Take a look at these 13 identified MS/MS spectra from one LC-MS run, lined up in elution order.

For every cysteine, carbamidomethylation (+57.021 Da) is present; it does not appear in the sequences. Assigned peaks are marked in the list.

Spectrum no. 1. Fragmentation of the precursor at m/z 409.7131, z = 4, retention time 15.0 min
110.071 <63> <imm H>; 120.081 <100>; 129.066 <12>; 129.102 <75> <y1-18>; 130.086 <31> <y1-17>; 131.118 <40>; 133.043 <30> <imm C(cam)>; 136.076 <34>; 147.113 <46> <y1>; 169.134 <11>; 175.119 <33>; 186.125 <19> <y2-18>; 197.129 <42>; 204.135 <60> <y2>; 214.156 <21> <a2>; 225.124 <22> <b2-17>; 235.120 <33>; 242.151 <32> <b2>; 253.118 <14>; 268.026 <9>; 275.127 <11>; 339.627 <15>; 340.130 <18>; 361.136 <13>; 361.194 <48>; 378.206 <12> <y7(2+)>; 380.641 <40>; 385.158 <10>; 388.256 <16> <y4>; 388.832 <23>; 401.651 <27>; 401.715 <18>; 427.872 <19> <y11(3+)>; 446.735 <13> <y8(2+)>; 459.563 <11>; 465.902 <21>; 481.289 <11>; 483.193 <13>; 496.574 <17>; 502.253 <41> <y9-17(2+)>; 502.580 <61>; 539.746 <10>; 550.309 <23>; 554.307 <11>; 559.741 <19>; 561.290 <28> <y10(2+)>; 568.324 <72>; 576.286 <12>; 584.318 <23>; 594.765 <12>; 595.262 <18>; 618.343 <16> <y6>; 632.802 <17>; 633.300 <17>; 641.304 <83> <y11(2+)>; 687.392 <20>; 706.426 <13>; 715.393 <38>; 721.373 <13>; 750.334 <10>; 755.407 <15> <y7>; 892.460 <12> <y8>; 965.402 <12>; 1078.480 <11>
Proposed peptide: LQICTQHHTEAIGK - 99%
Molecular formula: C69H114N22O22S
Intensity explained: 39%
Observed mass: 1634.823 Da

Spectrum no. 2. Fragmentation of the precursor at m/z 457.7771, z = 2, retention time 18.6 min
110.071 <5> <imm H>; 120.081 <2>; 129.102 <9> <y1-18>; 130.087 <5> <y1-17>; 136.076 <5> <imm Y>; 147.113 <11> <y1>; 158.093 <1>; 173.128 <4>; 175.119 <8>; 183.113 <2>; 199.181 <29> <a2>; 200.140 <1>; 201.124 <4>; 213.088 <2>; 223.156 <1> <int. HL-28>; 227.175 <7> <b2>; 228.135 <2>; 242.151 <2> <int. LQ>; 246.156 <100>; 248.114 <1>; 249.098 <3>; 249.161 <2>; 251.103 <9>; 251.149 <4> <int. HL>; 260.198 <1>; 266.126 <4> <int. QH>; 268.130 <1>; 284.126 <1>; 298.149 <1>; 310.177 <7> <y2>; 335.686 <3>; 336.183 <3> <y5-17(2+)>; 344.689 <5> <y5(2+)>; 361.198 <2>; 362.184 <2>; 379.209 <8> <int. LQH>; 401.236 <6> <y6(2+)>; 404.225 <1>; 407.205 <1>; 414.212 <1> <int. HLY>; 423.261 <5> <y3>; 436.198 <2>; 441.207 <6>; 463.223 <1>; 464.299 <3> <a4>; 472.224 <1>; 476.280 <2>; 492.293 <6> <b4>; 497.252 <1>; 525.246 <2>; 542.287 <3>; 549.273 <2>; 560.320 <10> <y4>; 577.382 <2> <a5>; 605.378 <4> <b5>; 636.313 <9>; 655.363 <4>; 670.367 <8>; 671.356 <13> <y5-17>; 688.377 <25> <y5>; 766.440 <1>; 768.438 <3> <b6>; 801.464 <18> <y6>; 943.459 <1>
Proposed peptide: LLQHLYK - 99%
Molecular formula: C44H71N11O10
Intensity explained: 50%
Observed mass: 913.540 Da

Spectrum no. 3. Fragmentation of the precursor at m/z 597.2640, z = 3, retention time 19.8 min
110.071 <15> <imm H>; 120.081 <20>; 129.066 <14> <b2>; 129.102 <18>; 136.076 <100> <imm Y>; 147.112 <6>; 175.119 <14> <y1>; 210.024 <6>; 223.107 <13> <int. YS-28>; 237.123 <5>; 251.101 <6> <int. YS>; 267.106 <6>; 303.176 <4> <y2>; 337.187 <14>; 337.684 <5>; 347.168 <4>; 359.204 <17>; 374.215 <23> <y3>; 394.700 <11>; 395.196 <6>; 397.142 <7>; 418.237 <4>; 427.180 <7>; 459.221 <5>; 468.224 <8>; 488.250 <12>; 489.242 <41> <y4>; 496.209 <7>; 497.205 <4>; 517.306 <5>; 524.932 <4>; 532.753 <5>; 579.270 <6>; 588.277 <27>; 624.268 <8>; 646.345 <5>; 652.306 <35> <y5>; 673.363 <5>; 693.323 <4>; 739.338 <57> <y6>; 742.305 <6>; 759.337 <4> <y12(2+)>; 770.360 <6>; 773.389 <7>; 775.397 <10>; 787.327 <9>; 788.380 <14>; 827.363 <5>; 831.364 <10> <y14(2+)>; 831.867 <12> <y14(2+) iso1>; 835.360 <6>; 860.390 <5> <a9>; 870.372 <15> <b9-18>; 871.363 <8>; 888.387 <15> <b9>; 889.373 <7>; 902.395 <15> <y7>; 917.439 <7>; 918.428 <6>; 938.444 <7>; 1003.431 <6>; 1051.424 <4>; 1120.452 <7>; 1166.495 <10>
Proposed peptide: GASGDHVYTYSYDAQR - 99%
Molecular formula: C77H108N22O28
Intensity explained: 52%
Observed mass: 1788.770 Da

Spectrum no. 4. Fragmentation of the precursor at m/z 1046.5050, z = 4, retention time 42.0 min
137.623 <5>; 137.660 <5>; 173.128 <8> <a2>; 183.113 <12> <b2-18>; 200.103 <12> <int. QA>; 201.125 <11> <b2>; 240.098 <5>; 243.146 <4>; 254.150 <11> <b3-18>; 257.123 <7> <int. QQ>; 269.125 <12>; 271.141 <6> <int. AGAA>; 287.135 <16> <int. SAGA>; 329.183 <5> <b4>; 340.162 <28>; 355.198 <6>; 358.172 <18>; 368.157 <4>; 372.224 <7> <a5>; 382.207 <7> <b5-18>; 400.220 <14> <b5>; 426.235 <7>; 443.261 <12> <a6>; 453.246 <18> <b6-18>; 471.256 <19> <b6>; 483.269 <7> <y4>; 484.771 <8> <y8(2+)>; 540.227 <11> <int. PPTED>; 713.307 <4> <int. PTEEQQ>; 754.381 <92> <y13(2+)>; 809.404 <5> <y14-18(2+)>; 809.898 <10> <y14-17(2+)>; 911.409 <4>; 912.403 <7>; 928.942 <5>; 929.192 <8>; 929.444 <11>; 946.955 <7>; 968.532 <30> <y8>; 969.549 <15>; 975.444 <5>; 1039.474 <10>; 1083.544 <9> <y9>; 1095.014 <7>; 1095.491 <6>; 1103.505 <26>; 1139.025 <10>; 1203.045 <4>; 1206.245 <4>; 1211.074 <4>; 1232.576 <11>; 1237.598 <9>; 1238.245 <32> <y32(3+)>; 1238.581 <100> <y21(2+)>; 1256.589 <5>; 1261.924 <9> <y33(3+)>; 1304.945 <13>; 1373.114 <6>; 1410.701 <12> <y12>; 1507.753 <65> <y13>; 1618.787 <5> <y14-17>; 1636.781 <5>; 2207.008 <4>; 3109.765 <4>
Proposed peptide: LSAGAAPSEESPERPVEPTEEQQQQPPTEDPQFLHQAK - 90%
Molecular formula: C179H276N50O66
Intensity explained: 66%
Observed mass: 4181.991 Da

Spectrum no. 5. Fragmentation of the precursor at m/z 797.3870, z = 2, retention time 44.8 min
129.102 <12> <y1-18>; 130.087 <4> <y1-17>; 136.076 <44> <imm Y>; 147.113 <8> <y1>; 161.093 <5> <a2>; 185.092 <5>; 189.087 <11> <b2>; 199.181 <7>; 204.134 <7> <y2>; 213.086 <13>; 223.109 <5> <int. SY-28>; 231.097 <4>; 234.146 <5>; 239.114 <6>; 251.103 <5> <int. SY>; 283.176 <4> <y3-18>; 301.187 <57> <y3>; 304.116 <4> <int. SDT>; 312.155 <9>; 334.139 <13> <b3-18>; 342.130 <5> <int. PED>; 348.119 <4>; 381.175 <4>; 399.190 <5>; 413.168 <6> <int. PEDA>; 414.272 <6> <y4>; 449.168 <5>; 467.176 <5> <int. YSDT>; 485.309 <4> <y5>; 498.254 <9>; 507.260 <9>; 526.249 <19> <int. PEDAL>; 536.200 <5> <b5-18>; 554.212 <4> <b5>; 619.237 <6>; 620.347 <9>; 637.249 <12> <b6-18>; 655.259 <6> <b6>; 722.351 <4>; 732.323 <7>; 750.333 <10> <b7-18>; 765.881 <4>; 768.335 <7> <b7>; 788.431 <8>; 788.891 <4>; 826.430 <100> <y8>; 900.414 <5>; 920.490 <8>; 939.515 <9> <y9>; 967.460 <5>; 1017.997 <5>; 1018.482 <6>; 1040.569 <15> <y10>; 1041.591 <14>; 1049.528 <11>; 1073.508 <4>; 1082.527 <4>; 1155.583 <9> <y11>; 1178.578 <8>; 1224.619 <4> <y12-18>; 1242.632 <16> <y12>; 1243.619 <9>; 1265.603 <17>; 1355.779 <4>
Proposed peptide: TSYSDTIPEDALPGK - 99%
Molecular formula: C69H108N16O27
Intensity explained: 65%
Observed mass: 1592.759 Da
Another precursor seems to contribute: ETVSEESNVLCLSK [z=2] - 231.097 [b2] | 234.146 [y2] | 507.260 [y4] | 620.347 [y5] | 920.490 [y8] | 1049.528 [y9] | 1178.578 [y10] | 1265.603 [y11]

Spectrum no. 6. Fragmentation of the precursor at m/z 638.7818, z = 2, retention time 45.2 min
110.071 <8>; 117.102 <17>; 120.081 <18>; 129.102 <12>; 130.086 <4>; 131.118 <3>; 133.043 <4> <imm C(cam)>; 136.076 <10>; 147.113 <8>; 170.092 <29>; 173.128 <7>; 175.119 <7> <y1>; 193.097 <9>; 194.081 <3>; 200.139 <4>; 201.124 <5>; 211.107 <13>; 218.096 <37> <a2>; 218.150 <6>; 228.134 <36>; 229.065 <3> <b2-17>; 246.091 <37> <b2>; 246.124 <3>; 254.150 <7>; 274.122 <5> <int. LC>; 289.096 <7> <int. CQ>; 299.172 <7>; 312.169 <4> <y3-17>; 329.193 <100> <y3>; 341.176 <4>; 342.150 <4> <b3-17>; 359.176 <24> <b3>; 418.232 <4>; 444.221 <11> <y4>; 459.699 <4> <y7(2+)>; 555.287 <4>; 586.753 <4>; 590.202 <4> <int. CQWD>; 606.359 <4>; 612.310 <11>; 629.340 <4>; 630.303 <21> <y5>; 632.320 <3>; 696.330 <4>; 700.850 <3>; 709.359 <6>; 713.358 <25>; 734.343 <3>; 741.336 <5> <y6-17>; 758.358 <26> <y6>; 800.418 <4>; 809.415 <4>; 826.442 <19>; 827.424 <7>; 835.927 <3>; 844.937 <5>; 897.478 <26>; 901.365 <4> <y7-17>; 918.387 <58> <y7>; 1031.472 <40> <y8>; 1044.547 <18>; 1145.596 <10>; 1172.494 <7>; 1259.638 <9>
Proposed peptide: NMLCQWDPGR - 99%
Molecular formula: C53H81N17O16S2
Intensity explained: 50%
Observed mass: 1275.549 Da

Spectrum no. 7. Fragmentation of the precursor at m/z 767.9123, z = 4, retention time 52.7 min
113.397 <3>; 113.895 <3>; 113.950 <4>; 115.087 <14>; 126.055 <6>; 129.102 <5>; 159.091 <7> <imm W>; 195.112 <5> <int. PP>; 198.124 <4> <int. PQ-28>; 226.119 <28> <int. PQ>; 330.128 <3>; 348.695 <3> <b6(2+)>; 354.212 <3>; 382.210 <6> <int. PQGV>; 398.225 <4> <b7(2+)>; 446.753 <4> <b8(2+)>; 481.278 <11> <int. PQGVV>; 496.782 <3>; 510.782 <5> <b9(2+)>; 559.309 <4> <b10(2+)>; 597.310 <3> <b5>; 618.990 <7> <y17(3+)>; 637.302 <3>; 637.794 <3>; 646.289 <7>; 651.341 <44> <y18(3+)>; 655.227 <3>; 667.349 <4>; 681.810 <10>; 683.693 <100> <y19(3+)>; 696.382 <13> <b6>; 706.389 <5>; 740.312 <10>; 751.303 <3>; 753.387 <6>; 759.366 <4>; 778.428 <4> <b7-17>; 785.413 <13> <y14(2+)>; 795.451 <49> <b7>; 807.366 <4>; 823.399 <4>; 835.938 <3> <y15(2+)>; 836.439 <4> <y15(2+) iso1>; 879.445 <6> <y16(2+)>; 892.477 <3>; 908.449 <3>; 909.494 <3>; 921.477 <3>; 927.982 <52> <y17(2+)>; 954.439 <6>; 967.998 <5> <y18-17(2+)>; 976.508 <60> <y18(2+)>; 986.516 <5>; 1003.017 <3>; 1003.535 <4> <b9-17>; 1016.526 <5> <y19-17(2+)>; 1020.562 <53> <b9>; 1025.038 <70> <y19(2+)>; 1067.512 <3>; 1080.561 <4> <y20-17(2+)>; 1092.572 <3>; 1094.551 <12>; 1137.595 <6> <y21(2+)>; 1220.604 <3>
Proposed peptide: KWPQGVVPQPPPSTPATTEITTTPERPR - 90%
Molecular formula: C137H218N38O42
Intensity explained: 79%
Observed mass: 3067.620 Da

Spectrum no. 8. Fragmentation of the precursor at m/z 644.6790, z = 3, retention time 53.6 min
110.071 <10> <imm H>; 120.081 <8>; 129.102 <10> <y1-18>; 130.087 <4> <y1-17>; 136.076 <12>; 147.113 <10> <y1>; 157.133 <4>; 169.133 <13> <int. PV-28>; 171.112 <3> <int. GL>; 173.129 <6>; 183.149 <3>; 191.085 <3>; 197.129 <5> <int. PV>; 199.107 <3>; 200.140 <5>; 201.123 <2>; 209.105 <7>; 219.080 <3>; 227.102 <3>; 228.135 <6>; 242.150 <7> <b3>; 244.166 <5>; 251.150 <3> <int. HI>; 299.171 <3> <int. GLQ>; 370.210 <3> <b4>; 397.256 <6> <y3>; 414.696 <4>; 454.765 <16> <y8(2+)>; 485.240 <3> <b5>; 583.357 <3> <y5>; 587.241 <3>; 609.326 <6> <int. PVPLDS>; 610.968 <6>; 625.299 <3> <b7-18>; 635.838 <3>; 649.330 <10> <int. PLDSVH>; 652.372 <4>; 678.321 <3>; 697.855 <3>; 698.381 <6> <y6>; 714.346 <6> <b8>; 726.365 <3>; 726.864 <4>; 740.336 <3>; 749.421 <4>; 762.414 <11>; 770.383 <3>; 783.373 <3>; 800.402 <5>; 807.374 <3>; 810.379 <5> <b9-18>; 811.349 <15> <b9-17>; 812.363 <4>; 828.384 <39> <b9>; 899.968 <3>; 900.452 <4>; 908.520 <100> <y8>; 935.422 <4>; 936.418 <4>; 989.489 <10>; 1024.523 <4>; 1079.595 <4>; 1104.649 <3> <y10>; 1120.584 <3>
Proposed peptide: AGLQDASANPVPLDSVHIK - 99%
Molecular formula: C84H138N24O28
Intensity explained: 63%
Observed mass: 1931.015 Da

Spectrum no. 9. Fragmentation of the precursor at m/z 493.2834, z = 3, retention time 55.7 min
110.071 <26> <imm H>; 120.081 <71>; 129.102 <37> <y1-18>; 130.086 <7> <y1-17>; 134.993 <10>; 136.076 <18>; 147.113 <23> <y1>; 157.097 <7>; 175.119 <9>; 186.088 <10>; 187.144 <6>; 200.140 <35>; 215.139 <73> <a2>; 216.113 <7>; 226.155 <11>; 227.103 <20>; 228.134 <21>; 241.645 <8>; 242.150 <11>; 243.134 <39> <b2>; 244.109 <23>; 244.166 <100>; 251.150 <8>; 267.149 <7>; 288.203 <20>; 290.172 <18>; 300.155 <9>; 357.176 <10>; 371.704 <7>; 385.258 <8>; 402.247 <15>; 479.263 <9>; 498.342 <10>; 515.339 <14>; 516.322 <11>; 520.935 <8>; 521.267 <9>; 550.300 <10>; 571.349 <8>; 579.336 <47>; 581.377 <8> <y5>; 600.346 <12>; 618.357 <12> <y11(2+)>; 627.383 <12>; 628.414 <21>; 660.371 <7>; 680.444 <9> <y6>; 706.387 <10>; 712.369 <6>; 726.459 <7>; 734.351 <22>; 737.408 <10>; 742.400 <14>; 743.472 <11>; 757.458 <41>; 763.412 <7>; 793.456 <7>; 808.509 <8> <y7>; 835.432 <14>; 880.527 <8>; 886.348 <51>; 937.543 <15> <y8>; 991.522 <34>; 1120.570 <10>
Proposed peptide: LEANLEQVHLALK - 99%
Molecular formula: C66H112N18O20
Intensity explained: 22%
Observed mass: 1476.828 Da

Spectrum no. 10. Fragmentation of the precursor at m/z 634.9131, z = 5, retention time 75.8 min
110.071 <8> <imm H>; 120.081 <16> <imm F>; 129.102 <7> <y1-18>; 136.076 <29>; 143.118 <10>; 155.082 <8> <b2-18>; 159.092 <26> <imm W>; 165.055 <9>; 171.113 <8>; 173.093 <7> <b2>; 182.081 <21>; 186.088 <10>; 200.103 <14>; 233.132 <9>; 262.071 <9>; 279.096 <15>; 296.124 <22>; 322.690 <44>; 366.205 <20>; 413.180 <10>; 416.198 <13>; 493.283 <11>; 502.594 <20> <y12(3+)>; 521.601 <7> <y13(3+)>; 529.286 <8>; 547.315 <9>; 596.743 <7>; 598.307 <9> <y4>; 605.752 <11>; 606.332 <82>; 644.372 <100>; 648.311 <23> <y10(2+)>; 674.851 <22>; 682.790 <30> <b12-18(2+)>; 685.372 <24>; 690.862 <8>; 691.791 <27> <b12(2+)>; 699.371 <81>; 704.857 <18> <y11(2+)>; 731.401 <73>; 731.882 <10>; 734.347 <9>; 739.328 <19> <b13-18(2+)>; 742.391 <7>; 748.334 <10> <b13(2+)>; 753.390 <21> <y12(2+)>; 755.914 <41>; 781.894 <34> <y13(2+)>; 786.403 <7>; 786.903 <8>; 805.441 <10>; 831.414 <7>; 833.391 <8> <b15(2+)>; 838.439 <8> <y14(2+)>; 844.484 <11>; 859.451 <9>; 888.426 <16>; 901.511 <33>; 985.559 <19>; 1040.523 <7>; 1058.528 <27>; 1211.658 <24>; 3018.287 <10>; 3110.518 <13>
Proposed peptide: ATPEHFHMQSESLIGPLMQTISHQHWK - 90%
Molecular formula: C141H212N40O40S2
Intensity explained: 24%
Observed mass: 3169.529 Da

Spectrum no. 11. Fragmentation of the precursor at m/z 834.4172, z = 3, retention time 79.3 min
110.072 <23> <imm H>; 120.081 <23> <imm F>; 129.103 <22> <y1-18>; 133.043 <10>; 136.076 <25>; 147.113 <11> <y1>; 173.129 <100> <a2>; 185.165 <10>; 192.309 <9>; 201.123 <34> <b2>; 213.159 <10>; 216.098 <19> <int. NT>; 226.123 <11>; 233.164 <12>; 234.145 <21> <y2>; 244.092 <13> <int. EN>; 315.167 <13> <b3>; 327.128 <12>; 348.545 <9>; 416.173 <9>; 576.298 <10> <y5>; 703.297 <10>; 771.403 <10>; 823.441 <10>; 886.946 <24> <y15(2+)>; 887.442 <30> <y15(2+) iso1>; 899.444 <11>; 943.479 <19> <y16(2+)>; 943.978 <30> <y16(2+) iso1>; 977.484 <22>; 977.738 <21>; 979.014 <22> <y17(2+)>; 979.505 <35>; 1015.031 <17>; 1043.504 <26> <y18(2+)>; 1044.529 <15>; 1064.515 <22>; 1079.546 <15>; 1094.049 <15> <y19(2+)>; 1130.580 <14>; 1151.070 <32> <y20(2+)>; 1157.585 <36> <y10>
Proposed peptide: TVNTEALMTVFHPQNLENLDSK - 90%
Molecular formula: C108H173N29O37S
Intensity explained: 62%
Observed mass: 2500.230 Da

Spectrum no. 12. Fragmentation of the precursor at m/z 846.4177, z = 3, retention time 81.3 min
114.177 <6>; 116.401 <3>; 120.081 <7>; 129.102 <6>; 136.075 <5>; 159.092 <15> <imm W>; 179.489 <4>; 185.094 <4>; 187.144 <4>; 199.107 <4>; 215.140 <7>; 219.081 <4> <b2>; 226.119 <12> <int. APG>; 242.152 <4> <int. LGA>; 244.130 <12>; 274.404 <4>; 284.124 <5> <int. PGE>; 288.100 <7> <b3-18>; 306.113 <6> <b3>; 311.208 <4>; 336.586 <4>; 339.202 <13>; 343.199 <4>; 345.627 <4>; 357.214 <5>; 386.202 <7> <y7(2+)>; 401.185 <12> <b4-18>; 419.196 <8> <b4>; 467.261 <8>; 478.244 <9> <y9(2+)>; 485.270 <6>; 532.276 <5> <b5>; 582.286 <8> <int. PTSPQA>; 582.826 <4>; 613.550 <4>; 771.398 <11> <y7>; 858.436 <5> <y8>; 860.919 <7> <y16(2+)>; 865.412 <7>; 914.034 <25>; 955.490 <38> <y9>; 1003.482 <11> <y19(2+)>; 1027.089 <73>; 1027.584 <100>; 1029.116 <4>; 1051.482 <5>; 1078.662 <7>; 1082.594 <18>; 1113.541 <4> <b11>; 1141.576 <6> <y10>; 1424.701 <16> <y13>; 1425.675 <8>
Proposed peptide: SMSLIPTSPQAPGEWPSPEELGAR - 90%
Molecular formula: C111H173N29O37S
Intensity explained: 35%
Observed mass: 2536.231 Da

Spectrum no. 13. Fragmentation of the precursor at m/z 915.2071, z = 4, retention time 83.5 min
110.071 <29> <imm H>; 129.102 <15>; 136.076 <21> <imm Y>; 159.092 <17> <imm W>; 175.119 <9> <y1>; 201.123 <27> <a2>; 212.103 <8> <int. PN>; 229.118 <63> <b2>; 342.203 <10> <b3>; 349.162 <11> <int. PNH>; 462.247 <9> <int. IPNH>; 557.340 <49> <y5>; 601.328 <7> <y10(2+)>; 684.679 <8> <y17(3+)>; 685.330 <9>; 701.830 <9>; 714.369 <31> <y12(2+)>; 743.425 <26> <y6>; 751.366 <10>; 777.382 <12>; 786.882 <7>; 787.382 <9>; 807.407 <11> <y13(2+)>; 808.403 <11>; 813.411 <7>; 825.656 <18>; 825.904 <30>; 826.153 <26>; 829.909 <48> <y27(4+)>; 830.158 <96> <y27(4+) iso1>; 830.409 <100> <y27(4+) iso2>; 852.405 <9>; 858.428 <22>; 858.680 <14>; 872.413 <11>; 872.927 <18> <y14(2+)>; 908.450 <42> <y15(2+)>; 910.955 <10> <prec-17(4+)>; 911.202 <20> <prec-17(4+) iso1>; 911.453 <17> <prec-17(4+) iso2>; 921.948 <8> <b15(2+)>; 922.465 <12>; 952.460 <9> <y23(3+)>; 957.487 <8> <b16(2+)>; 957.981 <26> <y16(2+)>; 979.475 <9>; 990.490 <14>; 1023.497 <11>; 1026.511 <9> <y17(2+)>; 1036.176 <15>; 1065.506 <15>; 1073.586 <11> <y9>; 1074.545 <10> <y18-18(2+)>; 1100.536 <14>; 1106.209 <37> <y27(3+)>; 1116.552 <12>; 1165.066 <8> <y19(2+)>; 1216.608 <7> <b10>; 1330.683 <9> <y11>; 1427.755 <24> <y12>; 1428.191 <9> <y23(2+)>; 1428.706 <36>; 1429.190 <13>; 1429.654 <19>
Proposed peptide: DLIPNHLSYYIYNHVAMWPEQSDKWPVSVR - 99%
Molecular formula: C170H245N43O46S
Intensity explained: 69%
Observed mass: 3656.799 Da

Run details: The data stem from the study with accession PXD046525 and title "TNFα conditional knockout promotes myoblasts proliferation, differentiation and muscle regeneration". Source species: Mus musculus. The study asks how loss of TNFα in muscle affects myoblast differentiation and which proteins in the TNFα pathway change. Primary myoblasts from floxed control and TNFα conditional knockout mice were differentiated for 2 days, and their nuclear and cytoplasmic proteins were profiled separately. Nuclear/cytoplasmic protein kit extraction, sonication, acetone precipitation, trypsin digestion, DTT/IAA; nanoLC (EASY-nLC 1200, 25 cm C18, 90 min gradient) on Orbitrap Exploris 480 with FAIMS (-45/-65 V), DDA top-25 HCD. Sample conditions: material: primary myoblasts; genotype: floxed control (Tnf flox); time: 2 days differentiation; extract: cytoplasmic protein fraction. Digest: trypsin. Acquisition: HCD on Orbitrap Exploris 480.